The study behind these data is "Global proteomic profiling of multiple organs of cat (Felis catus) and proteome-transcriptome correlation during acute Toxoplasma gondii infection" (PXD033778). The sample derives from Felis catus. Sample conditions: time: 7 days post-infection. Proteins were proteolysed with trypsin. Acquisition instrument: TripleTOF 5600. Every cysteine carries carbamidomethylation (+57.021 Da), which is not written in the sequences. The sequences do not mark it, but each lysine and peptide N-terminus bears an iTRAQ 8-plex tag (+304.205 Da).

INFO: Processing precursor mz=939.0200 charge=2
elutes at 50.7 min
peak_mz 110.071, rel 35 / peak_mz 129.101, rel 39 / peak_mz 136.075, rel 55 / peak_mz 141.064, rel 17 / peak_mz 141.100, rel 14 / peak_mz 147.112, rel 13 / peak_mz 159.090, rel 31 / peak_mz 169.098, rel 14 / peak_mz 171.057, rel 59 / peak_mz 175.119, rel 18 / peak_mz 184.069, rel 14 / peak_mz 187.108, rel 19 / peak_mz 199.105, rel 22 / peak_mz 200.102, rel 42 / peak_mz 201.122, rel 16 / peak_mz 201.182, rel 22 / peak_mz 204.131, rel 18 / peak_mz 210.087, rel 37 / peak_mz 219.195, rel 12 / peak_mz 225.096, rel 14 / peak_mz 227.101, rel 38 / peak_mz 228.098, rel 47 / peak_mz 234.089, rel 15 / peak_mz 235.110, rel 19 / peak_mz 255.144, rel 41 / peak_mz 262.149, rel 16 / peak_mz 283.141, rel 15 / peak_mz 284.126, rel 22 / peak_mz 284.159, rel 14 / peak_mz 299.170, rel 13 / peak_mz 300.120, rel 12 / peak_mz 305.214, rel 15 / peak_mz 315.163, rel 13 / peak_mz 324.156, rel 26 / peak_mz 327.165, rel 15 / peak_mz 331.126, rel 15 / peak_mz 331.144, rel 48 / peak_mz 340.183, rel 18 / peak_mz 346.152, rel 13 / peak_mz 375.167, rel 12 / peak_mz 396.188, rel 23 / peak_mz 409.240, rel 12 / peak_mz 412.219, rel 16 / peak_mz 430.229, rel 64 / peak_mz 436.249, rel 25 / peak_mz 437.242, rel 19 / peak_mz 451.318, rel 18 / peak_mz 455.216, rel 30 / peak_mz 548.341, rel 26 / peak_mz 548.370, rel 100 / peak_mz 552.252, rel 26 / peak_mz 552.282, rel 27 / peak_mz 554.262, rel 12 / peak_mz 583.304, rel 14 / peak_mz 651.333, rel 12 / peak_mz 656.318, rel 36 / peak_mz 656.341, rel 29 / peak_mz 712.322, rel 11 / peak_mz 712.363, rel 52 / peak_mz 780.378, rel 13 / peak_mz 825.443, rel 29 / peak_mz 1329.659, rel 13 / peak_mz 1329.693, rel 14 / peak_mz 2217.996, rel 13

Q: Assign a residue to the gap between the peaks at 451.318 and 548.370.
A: The gap comes to 97.052. The residue that fits is proline (P), residue mass 97.053.

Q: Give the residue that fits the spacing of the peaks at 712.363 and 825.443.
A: gap=113.080; residue=leucine or isoleucine (L/I); residue mass=113.084

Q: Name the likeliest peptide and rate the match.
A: MFEIIFEDPK
Certainty: almost certain, 99%

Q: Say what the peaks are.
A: 451.318 = y1 | 548.370 = y2 | 436.249 = b1 | 712.363 = b3 | 825.443 = b4 | 1329.659 = b8 | 305.214 = tag ion

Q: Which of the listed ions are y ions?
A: y1 and y2.